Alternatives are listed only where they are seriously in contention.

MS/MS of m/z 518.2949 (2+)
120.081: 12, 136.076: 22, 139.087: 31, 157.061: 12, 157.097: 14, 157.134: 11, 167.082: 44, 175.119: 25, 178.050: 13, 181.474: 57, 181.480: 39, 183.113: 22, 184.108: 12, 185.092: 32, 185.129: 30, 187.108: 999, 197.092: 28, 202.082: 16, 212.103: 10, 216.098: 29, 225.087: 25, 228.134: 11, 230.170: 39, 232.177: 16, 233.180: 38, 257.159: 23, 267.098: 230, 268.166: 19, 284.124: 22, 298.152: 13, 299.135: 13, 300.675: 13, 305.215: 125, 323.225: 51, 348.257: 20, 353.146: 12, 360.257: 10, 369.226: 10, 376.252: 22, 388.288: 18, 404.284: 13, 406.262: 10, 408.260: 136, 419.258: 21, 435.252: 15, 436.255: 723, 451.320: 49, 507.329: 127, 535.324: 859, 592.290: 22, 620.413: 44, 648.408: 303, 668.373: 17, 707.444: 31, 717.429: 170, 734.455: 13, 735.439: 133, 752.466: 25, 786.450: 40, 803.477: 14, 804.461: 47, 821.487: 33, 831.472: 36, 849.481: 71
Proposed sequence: [TMTpro]-MVISNPA
Certainty: fairly high, 90%
Other possibilities: nothing close
Modified residues: a TMTpro tag on the N-terminus
Elemental formula: C39[13C]7H79N9[15N]2O13S
Calculated mass: 1034.5755 Da
Error: -0.3 ppm
Explained intensity: 75%
Observed mass: 1034.575 Da
Cleavage: one end was not made by the enzyme
Residues the ladder does not order: P6-A7
Fragment annotation: {"NP-CO internal": 184.11, "y2": 187.11, "SN internal": 202.08, "NP internal": 212.10, "y3-NH3": 284.12, "SNP internal": 299.14, "intact tag": 305.22, "a1": 408.26, "b1": 436.26, "a2": 507.33, "b2": 535.32, "a3": 620.41, "b3": 648.41, "a4": 707.44, "b4-H2O": 717.43, "b4": 735.44, "a5": 821.49, "b5-H2O": 831.47, "b5": 849.48}

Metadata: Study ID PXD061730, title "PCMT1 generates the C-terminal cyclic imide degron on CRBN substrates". Species listed for the study: Homo sapiens and Mus musculus. The protease here was trypsin. The mass spectrometer used was Orbitrap Eclipse, with HCD as the fragmentation method.